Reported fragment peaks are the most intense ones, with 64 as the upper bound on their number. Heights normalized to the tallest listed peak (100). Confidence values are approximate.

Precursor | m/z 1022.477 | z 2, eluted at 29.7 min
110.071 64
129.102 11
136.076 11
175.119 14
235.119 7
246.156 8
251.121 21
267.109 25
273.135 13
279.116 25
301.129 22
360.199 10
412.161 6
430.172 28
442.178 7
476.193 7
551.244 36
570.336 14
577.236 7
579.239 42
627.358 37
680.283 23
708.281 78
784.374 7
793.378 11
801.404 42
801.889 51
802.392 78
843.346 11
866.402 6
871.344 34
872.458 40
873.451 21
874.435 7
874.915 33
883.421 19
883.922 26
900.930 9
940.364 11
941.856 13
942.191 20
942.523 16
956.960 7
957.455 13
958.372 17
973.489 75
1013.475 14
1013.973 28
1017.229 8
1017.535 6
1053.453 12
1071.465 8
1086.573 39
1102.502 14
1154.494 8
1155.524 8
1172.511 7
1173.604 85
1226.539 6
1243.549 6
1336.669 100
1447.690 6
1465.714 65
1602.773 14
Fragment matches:
m/z 175.119: y1
m/z 246.156: y2
m/z 360.199: y3
m/z 570.336: y5
m/z 627.358: y6
m/z 801.404: y7
m/z 973.489: y9
m/z 1086.573: y10
m/z 1173.604: y11
m/z 1336.669: y12
m/z 1465.714: y13
m/z 1602.773: y14
m/z 801.889: y14++
m/z 883.421: y15++
m/z 956.960: y16++
m/z 279.116: b2
m/z 442.178: b3
m/z 579.239: b4
m/z 708.281: b5
m/z 871.344: b6
m/z 958.372: b7
m/z 1071.465: b8
m/z 1172.511: b9
m/z 1243.549: b10
m/z 784.374: y7-NH3
m/z 1447.690: y13-H2O
m/z 793.378: y14-NH3++
m/z 874.915: y15-NH3++
m/z 940.364: b7-H2O
m/z 1053.453: b8-H2O
m/z 1154.494: b9-H2O
m/z 251.121: a2
m/z 551.244: a4
m/z 680.283: a5
m/z 843.346: a6
m/z 1013.475: precursor-H2O++
m/z 267.109: internal HE
m/z 273.135: internal YH-CO
m/z 301.129: internal YH
m/z 412.161: internal YHE-H2O
m/z 430.172: internal YHE
m/z 110.071: imm(H)
m/z 136.076: imm(Y)
m/z 802.392: y14++ 13C
m/z 883.922: y15++ 13C
m/z 957.455: y16++ 13C
m/z 1013.973: precursor-H2O++ 13C
Top hit: MFYHEYSLTAC(+71.04)GPLNAR
Est. probability: 90%
Elemental formula: C91H134N24O26S2 | Calculated monoisotopic mass: 2042.9343 Da | Bonds covered: 15 of 16 | Residues the ladder does not order: P13-L14

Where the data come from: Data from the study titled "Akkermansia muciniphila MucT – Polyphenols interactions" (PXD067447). Origin (species): Akkermansia muciniphila ATCC BAA-835. Enzyme: trypsin. Precursors were fragmented using HCD; instrument: Orbitrap Exploris 480.